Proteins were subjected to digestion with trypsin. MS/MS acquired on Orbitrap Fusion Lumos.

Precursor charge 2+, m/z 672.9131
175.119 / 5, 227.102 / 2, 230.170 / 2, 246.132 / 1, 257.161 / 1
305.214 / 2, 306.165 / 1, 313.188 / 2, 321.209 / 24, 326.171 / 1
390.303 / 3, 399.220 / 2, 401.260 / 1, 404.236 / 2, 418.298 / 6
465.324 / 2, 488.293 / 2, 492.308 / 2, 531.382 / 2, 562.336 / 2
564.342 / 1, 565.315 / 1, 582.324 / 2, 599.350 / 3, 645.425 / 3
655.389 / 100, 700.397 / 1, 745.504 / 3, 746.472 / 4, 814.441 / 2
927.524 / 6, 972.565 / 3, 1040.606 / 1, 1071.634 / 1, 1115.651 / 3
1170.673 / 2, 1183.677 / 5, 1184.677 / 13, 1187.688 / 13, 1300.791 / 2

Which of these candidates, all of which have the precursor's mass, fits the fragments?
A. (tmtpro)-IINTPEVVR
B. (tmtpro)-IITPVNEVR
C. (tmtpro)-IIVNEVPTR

Which one? A, (tmtpro)-IINTPEVVR. Ion matches (b and y): 11 for A, 6 for B and 5 for C.

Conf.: 99%
Assignments: 418.298 -> b1 | 927.524 -> y8 | 175.119 -> y1 | 746.472 -> b4 | 972.565 -> b6 | 390.303 -> a1 | 645.425 -> b3 | 599.350 -> y5 | 814.441 -> y7 | 305.214 -> intact tag | 531.382 -> b2 | 582.324 -> y5-NH3 | 1071.634 -> b7 | 700.397 -> y6 | 257.161 -> y2-NH3